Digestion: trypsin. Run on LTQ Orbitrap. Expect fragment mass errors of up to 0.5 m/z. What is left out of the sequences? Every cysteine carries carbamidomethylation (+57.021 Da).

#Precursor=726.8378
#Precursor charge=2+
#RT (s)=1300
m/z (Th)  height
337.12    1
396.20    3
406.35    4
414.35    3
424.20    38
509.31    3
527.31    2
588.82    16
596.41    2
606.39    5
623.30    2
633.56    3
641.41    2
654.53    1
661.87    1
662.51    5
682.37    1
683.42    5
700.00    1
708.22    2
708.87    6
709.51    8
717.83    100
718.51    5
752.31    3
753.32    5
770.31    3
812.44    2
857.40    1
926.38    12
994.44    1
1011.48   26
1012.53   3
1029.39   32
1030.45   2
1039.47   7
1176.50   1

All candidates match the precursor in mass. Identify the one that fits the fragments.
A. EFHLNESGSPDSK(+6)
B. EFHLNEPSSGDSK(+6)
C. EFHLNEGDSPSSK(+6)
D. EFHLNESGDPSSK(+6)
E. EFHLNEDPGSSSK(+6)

Choice D (EFHLNESGDPSSK(+6)).

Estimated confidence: 0.99
Fragment assignments:
y4: 424.20
y7: 683.42
y8: 812.44
y9: 926.38
y10: 1039.47
y11^2: 588.82
y12^2: 662.51
b3: 414.35
b4: 527.31
b6: 770.31
b7: 857.40
b9: 1029.39
y4-H2O: 406.35
b3-H2O: 396.20
b4-H2O: 509.31
b5-H2O: 623.30
b6-H2O: 752.31
b6-NH3: 753.32
b9-H2O: 1011.48
p-H2O^2: 717.83
b9-H2O+i: 1012.53
b9+i: 1030.45